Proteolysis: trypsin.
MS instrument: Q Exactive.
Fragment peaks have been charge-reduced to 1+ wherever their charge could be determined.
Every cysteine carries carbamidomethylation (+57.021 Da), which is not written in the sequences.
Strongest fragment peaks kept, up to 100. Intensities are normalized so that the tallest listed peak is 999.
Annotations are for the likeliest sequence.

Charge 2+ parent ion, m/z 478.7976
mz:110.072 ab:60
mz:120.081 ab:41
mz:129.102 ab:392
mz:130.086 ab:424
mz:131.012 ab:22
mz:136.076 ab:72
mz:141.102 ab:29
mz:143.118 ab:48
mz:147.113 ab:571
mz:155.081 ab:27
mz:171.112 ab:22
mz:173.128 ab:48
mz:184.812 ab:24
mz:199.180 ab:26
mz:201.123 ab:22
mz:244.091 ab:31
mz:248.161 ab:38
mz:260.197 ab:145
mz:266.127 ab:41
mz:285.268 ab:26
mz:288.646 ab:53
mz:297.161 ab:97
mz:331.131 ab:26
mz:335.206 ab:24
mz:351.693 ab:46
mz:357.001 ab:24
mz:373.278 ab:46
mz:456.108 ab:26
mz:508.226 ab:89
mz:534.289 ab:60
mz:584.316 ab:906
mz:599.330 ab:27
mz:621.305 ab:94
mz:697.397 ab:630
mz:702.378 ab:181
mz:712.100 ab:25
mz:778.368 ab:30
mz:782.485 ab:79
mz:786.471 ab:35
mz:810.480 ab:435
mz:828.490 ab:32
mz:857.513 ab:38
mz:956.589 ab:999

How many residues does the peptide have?
Residues: 9.

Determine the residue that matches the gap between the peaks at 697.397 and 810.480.
Observed difference: 113.083. Matching residue: leucine or isoleucine (L/I). Residue mass: 113.084.

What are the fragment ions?
y(1) (147.11) | y(2) (260.20) | y(3) (373.28) | y(7) (786.47) | y(8) (857.51) | b(2) (171.11) | b(6) (584.32) | b(7) (697.40) | b(8) (810.48) | y(1)-H2O (129.10) | y(1)-NH3 (130.09) | a(2) (143.12) | a(8) (782.49) | precursor (956.59)

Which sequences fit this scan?
VAARADILK
Reliability: firm
Other candidates: none in contention

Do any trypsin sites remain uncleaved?
1 missed, following R4.

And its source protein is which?
Vitellogenin 2 (vtg2, Q1MTC4), residues 884 to 892 (not unique: other genes encoding it, 6).

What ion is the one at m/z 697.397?
For m/z 697.397, the assignment is b(7): the first 7 residues (VAARADI), charge 1+.